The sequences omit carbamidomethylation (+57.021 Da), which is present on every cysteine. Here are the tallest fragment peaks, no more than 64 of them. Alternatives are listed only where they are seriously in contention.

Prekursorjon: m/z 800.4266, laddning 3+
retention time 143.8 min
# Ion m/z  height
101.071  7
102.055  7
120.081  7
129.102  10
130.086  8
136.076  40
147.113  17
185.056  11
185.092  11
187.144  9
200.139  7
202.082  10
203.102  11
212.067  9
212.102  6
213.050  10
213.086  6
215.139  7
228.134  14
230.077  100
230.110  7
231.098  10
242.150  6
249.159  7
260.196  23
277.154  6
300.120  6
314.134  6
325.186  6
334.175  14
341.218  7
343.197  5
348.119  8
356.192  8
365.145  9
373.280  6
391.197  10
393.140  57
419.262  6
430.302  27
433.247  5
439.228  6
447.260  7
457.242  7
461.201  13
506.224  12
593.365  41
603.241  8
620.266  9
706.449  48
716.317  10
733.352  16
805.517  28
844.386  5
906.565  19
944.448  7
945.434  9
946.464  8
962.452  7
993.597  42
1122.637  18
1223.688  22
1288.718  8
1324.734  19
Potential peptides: {"DNYLNLQTLTTESTVIYGIIK": "99%"}
Calculated monoisotopic mass: 2398.2632 Da
Share of listed intensity explained: 89%
Bonds covered: 18 of 20
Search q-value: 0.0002
Species: Aedes aegypti
Fragment annotation: 101.071 [immonium Q] | 102.055 [immonium E] | 129.102 [y1-H2O] | 130.086 [y1-NH3] | 136.076 [immonium Y] | 147.113 [y1] | 185.092 [internal TT-H2O] | 187.144 [y3++] | 200.139 [internal LN-CO] | 202.082 [a2] | 203.102 [internal TT] | 212.067 [b2-H2O] | 213.050 [b2-NH3] | 213.086 [internal TE-H2O] | 215.139 [internal TL] | 228.134 [internal LN] | 230.077 [b2] | 231.098 [internal TE] | 242.150 [internal LQ] | 249.159 [internal YL-CO] | 260.196 [y2] | 277.154 [internal YL] | 325.186 [internal LQT-H2O] | 334.175 [internal IYG] | 341.218 [internal LNL] | 343.197 [internal LQT] | 356.192 [internal NLQ] | 365.145 [a3] | 373.280 [y3] | 391.197 [internal NYL] | 393.140 [b3] | 430.302 [y4] | 433.247 [internal VIYG] | 447.260 [internal IYGI] | 457.242 [internal NLQT] | 506.224 [b4] | 593.365 [y5] | 603.241 [b5-NH3] | 620.266 [b5] | 706.449 [y6] | 733.352 [b6] | 805.517 [y7] | 844.386 [b7-NH3] | 906.565 [y8] | 944.448 [b8-H2O] | 945.434 [b8-NH3] | 962.452 [b8] | 993.597 [y9] | 1122.637 [y10] | 1223.688 [y11] | 1324.734 [y12]

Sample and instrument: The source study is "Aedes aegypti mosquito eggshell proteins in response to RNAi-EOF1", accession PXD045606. Sample source (organism): Aedes aegypti aegypti. Protease used: trypsin. The peptides were measured on Q Exactive Plus.